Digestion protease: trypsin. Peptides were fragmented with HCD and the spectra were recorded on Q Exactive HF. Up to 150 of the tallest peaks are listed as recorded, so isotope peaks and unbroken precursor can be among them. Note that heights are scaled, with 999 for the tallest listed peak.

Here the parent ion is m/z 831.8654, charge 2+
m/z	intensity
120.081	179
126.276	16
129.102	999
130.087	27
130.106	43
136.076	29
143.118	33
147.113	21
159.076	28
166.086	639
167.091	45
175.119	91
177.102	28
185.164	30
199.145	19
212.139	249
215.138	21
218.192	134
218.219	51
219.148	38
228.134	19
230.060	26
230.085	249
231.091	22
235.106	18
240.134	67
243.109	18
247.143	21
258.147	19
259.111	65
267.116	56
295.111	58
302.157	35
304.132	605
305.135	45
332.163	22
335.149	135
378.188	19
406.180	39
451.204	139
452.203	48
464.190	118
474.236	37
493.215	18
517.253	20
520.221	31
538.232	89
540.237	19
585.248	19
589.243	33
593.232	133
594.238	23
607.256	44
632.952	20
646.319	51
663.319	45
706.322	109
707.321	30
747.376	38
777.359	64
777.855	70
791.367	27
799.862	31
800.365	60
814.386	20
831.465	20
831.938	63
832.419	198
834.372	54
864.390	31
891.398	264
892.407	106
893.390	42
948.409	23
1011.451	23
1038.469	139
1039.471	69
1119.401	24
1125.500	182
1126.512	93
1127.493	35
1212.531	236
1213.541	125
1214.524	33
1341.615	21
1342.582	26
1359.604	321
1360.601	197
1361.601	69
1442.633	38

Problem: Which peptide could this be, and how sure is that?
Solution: (+57.02)-VM(+15.99)FSSFGQIEEC(+57.02)R
How sure: 90%
Also possible: none found

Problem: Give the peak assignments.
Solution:
  120.08 immonium F
  129.10 a1
  130.11 a1 M+1
  175.12 y1
  235.11 int(FS)
  240.13 b2-CH4SO
  267.12 int(M(+15.99)F-CO)
  295.11 int(M(+15.99)F)
  304.13 b2
  305.14 b2 M+1
  335.15 y2
  451.20 b3
  452.20 b3 M+1
  464.19 y3
  474.24 b4-CH4SO
  520.22 b4-H2O
  538.23 b4
  593.23 y4
  594.24 y4 M+1
  607.26 b5-H2O
  706.32 y5
  707.32 y5 M+1
  799.86 p-CH4SO(2+)
  834.37 y6
  891.40 y7
  892.41 y7 M+1
  1038.47 y8
  1039.47 y8 M+1
  1125.50 y9
  1126.51 y9 M+1
  1212.53 y10
  1213.54 y10 M+1
  1342.58 y11-NH3
  1359.60 y11
  1360.60 y11 M+1
  1361.60 y11 M+2
  1442.63 y12-CH4SO